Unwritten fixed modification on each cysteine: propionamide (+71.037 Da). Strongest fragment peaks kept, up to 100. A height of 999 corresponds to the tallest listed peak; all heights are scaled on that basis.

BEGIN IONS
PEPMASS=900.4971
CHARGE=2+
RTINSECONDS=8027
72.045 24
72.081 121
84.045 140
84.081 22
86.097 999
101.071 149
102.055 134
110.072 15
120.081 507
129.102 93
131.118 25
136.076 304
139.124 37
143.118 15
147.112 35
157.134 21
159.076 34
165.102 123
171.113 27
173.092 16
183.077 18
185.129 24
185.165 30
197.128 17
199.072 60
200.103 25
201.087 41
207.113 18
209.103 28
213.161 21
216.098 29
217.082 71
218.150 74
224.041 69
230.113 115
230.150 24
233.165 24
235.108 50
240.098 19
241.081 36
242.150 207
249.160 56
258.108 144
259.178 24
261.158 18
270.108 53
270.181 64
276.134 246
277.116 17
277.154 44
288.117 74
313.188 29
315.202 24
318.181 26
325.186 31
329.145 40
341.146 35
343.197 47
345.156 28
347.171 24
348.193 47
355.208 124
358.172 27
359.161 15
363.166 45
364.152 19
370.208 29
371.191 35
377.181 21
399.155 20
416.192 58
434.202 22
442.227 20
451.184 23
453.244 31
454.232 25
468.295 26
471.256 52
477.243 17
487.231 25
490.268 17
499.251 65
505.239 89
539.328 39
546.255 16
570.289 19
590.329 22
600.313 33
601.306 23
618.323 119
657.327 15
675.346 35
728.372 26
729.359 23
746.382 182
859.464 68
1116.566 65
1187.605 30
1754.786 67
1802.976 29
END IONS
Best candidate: QIAQEIIKGMGYLHAK
P(correct): 85%
Other possibilities: n/a
Modified residues: none | Elemental formula: C81H134N22O22S | Calculated mass: 1798.9764 Da | Share of listed intensity explained: 38% | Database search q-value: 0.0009 | Protein: Kinase suppressor of Ras 1 (KSR1, Q8IVT5) | Protein positions: 712-727 | Neutral mass: 1798.980 Da
Peak assignments: E-H2O immonium 84.045; K-NH3 immonium 84.081; L/I immonium 86.097; a1 101.071; E immonium 102.055; H immonium 110.072; y1-H2O 129.102; Y immonium 136.076; y1 147.112; y2 218.150; b2 242.150; b3 313.188; AQE internal 329.145; y3 355.208; QEI internal 371.191; IAQE internal 442.227; y4 468.295; b5 570.289

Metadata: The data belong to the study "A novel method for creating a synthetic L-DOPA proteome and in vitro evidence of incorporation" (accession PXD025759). The sample material stems from Homo sapiens. Conditions of this sample: strain: SH-SY5Y; material: cell lysate tryptic digest (pooled, untreated cells); treatment: none (unconverted control digest); dose: none. The digesting enzyme was trypsin. The spectra were recorded on Q Exactive.